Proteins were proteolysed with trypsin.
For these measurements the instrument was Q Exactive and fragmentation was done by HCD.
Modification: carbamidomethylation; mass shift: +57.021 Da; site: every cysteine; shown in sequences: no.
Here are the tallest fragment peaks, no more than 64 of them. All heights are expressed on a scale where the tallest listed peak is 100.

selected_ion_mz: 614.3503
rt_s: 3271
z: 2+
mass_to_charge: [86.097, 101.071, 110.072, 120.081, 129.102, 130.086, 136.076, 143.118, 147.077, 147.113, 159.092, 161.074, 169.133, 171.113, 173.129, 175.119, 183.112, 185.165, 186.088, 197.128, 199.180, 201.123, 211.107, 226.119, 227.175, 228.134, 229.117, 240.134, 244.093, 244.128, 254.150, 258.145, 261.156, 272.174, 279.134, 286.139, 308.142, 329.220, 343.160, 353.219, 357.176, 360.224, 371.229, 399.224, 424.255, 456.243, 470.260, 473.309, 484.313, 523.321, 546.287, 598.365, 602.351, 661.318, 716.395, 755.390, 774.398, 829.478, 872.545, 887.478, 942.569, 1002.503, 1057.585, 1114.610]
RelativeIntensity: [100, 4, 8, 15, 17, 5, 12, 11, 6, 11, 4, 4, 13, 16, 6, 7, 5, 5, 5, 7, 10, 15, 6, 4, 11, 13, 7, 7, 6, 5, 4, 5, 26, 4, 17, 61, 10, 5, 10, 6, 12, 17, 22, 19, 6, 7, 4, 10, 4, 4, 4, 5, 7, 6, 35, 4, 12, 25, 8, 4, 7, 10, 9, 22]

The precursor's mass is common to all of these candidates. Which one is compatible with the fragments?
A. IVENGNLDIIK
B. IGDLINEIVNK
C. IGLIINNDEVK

Candidate B. Count the b and y ions that match: 3 for A, 14 for B and 4 for C.

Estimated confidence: almost certain, 99%
What each peak is:
* 86.097 = imm(L/I)
* 286.139 = b3
* 716.395 = y6
* 261.156 = y2
* 829.478 = y7
* 371.229 = a4
* 1114.610 = y10
* 399.224 = b4
* 360.224 = y3
* 129.102 = y1-H2O
* 171.113 = b2
* 201.123 = int(DL-CO)
* 357.176 = int(INE)
* 143.118 = a2
* 147.113 = y1
* 227.175 = int(LI)
* 199.180 = int(LI-CO)
* 473.309 = y4
* 1057.585 = y9
* 229.117 = int(DL)
* 602.351 = y5
* 942.569 = y8
* 244.093 = int(NE)
* 130.086 = y1-NH3
* 258.145 = a3
* 244.128 = y2-NH3
* 470.260 = int(LINE)
* 755.390 = b7
Probably mixed in: LNDILDEIER/2 at m/z 615.32, with y1 175.119, b2 228.134, b3 343.160, b4 456.243, y4 546.287, y5 661.318, y6 774.398, y7 887.478